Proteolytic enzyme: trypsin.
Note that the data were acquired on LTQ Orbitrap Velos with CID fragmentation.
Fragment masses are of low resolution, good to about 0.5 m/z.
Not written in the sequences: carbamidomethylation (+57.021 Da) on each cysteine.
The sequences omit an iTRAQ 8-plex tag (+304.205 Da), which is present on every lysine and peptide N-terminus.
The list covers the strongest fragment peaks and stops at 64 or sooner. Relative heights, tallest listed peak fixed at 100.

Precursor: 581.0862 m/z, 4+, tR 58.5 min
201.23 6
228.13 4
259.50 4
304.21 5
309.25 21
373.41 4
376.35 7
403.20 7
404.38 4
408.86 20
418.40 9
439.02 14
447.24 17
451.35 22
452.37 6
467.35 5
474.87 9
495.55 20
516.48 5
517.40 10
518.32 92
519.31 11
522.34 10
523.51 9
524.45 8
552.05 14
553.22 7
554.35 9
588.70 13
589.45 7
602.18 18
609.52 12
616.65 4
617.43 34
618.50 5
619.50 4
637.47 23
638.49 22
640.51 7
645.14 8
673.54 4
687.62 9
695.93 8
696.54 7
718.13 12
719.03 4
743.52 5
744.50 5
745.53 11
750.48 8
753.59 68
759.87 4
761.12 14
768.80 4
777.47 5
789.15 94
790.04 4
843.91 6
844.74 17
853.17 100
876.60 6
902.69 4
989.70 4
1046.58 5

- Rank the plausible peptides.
  AAAVQADDVEVLKVER, 99%

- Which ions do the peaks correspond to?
  304.21 -> y2 | 403.20 -> y3 | 418.40 -> y4 2+ | 474.87 -> y5 2+ | 695.93 -> y9 2+ | 753.59 -> y10 2+ | 789.15 -> y11 2+ | 853.17 -> y12 2+ | 902.69 -> y13 2+ | 602.18 -> y13 3+ | 376.35 -> b1 | 447.24 -> b2 | 518.32 -> b3 | 617.43 -> b4 | 745.53 -> b5 | 1046.58 -> b8 | 687.62 -> b11 2+ | 519.31 -> b3 isotope | 618.50 -> b4 isotope